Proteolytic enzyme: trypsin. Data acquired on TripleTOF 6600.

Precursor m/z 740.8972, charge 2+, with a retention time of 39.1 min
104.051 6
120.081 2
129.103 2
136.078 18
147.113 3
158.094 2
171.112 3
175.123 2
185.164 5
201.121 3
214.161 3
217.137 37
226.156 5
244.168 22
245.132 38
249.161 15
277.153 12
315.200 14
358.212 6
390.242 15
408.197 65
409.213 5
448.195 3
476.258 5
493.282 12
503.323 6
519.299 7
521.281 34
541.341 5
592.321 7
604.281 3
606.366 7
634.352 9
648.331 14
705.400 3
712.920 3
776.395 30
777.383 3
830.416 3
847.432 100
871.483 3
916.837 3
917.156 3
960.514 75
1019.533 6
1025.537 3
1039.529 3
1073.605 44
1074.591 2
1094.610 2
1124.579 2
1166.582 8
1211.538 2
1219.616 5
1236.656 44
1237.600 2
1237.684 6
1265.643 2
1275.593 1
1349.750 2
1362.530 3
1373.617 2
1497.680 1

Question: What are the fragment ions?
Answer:
- 147.11: y1
- 244.17: y2
- 315.20: y3
- 519.30: y5
- 648.33: y6
- 776.40: y7
- 847.43: y8
- 960.51: y9
- 1073.61: y10
- 1236.66: y11
- 1349.75: y12
- 245.13: b2
- 408.20: b3
- 521.28: b4
- 634.35: b5
- 705.40: b6
- 1019.53: b9
- 1166.58: b10
- 129.10: y1-H2O
- 226.16: y2-H2O
- 830.42: y8-NH3
- 1219.62: b11-H2O
- 217.14: a2
- 493.28: a4
- 606.37: a5
- 249.16: internal-LY-CO
- 277.15: internal-LY
- 390.24: internal-LYL
- 503.32: internal-LYLL
- 104.05: imm(M)
- 120.08: imm(F)
- 136.08: imm(Y)

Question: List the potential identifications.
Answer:
1. MLYLLAQEGFAPK (99%)